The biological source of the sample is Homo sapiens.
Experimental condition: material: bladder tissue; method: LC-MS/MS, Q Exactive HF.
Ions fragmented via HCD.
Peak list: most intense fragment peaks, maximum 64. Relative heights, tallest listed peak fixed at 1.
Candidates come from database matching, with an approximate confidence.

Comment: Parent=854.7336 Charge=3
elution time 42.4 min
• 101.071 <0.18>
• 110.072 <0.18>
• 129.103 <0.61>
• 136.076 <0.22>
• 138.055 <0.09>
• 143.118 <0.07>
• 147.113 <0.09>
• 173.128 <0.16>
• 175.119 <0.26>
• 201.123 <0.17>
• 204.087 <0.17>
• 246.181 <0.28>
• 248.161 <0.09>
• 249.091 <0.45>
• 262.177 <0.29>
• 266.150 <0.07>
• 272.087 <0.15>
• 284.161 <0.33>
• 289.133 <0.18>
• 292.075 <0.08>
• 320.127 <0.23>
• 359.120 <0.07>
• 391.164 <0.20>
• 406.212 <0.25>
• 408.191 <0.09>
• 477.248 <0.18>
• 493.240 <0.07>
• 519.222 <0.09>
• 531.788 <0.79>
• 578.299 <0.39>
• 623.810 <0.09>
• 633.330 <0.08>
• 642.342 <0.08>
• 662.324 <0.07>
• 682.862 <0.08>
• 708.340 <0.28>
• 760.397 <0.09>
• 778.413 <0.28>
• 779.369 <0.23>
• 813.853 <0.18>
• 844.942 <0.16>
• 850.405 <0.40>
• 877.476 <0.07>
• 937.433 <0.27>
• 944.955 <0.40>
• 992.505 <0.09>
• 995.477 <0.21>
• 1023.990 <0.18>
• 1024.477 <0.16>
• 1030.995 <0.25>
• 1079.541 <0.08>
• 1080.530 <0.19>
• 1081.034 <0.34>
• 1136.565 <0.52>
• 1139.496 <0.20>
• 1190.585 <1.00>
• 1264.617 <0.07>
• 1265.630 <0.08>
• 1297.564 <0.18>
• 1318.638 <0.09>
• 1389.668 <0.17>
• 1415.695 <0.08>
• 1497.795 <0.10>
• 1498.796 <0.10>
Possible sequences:
#1 KGGSYSQAASSDSAQGSDVSLTAC(cam)KV via the M+1 peak (strong, 90%)
Modifications: carbamidomethylation on C24
Backbone bonds with an ion: 16 of 25
Neutral mass: 2561.179 Da (M+1 peak)
Fragment ions: imm. Q 101.071 | imm. Y 136.076 | y2 246.181 | y3 406.212 | y4 477.248 | b5 493.240 | y5 578.299 | y12-H2O^2 623.810 | y7-H2O 760.397 | y7 778.413 | b8 779.369 | b9 850.405 | y8 877.476 | b10 937.433 | y9 992.505 | b11 1024.477 | y10 1079.541 | y11 1136.565 | b12 1139.496 | y12 1264.617 | y12+i 1265.630 | b14 1297.564 | y13-NH3 1318.638